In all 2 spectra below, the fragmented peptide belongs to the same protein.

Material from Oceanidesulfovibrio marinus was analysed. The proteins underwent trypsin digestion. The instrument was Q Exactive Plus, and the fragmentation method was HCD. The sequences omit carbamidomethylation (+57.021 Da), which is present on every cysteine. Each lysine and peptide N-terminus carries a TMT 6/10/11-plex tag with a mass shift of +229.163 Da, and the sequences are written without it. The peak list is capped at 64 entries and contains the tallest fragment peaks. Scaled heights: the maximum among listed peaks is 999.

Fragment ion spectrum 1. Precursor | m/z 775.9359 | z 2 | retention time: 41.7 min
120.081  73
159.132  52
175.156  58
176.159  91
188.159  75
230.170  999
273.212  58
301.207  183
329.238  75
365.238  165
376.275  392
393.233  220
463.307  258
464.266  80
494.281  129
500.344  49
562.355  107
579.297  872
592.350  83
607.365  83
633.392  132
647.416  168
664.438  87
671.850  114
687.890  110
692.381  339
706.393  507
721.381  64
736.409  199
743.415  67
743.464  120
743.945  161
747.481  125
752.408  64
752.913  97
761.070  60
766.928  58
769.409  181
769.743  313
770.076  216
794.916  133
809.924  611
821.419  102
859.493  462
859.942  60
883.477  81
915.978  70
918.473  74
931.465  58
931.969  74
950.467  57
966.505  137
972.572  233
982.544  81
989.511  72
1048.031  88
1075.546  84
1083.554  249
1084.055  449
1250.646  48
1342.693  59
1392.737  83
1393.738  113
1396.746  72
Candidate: AYDIPEAWK, 0.99
Annotation: 230.170 [whole tag] | 273.212 [a1] | 301.207 [b1] | 376.275 [y1] | 464.266 [b2] | 562.355 [y2] | 579.297 [b3] | 633.392 [y3] | 692.381 [b4] | 766.928 [parent-H2O 2+] | 859.493 [y5] | 918.473 [b6] | 972.572 [y6] | 989.511 [b7] | 1250.646 [y8]

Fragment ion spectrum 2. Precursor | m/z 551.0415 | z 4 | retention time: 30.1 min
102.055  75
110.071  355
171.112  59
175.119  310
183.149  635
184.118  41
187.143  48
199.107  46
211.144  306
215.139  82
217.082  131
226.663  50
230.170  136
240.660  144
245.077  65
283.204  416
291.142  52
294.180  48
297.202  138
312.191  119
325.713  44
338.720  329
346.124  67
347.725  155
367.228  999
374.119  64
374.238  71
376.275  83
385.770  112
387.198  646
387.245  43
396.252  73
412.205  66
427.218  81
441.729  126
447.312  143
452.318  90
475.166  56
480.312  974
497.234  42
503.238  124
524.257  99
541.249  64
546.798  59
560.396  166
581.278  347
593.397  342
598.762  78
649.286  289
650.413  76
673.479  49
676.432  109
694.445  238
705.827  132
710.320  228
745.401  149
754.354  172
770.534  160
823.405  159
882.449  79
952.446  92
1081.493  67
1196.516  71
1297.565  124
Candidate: HIITPLTDEELEGHPDR, 0.99
Annotation: 102.055 [immonium E] | 110.071 [immonium H] | 171.112 [int(TP-CO)] | 175.119 [y1] | 183.149 [int(PL-CO)] | 184.118 [b1 2+] | 187.143 [int(IT-CO)] | 199.107 [int(TP)] | 211.144 [int(PL)] | 215.139 [int(IT)] | 217.082 [int(TD)] | 230.170 [whole tag] | 240.660 [b2 2+] | 245.077 [int(DE)] | 291.142 [y5 2+] | 294.180 [int(ITP-H2O)] | 297.202 [b3 2+] | 312.191 [int(ITP)] | 338.720 [b4-H2O 2+] | 346.124 [int(TDE)] | 347.725 [b4 2+] | 367.228 [b1] | 374.119 [int(DEE)] | 387.198 [y3] | 387.245 [b5-H2O 2+] | 396.252 [b5 2+] | 412.205 [y7 2+] | 427.218 [int(PLTD)] | 452.318 [a2] | 475.166 [int(TDEE)] | 480.312 [b2] | 503.238 [y13 3+] | 524.257 [y4] | 541.249 [y9 2+] | 581.278 [y5] | 593.397 [b3] | 598.762 [y10 2+] | 649.286 [y11 2+] | 676.432 [b4-H2O] | 694.445 [b4] | 705.827 [y12 2+] | 710.320 [y6] | 754.354 [y13 2+] | 823.405 [y7] | 952.446 [y8] | 1081.493 [y9] | 1196.516 [y10] | 1297.565 [y11]
Looks chimeric with: VDETAHPLLAK (3+), giving 376.275 [y1] | 447.312 [y2] | 560.396 [y3] | 673.479 [y4] | 770.534 [y5] | 882.449 [b6]

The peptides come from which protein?
Glutamate synthase (DQK91_01375, A0A6P1ZLE9).

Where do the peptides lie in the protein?
AYDIPEAWK (103-111), HIITPLTDEELEGHPDR (257-273).

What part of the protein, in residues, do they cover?
26 of 376 residues (7%).